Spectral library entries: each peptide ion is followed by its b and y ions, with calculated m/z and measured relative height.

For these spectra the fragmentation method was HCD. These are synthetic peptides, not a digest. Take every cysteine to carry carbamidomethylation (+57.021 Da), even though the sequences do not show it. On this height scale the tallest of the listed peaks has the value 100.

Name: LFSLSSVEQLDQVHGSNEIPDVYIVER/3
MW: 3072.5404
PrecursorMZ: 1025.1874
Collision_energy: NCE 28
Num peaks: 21
175.119 15 y(1)
261.160 44 b(2)
348.192 54 b(3)
778.446 9 y(6)
814.407 14 y(14)(2+)
864.434 21 b(16)(2+)
985.484 33 y(17)(2+)
985.976 27 b(18)(2+)
990.525 100 y(8)
991.509 50 b(9)
1042.026 38 y(18)(2+)
1042.518 27 b(19)(2+)
1104.594 11 b(10)
1106.056 20 y(19)(2+)
1170.577 59 y(20)(2+)
1220.111 34 y(21)(2+)
1263.627 48 y(22)(2+)
1307.143 85 y(23)(2+)
1363.685 16 y(24)(2+)
1407.201 34 y(25)(2+)
1490.749 21 y(13)

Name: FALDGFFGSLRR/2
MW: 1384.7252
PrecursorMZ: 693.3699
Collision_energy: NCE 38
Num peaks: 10
175.119 62 y(1)
219.113 39 b(2)
332.197 5 b(3)
470.262 100 y(8)(2+)
527.775 9 y(9)(2+)
584.317 6 y(10)(2+)
588.358 5 y(5)
619.836 7 y(11)(2+)
735.426 7 y(6)
1167.627 4 y(10)

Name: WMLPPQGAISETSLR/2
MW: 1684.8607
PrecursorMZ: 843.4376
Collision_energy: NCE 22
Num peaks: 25
175.119 1 y(1)
288.203 1 y(2)
318.127 12 b(2)
375.235 1 y(3)
431.211 8 b(3)
476.283 1 y(4)
528.264 1 b(4)
579.809 1 y(11)(2+)
605.325 1 y(5)
628.336 100 y(12)(2+)
684.878 20 y(13)(2+)
692.357 2 y(6)
753.375 1 b(6)
805.441 1 y(7)
810.397 1 b(7)
876.479 1 y(8)
881.434 1 b(8)
933.500 2 y(9)
994.518 1 b(9)
1061.559 1 y(10)
1158.611 4 y(11)
1210.593 1 b(11)
1255.664 20 y(12)
1311.640 1 b(12)
1368.748 2 y(13)

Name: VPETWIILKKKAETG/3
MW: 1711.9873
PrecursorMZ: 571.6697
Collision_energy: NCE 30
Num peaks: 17
177.087 10 y(2)
197.128 17 b(2)
317.182 58 y(6)(2+)
326.171 4 b(3)
437.771 6 y(8)(2+)
494.314 4 y(9)(2+)
505.262 4 y(5)
550.856 4 y(10)(2+)
633.357 10 y(6)
643.895 11 y(11)(2+)
694.419 41 y(12)(2+)
726.382 4 b(6)
758.940 61 y(13)(2+)
761.452 13 y(7)
807.467 100 y(14)(2+)
874.536 13 y(8)
987.620 4 y(9)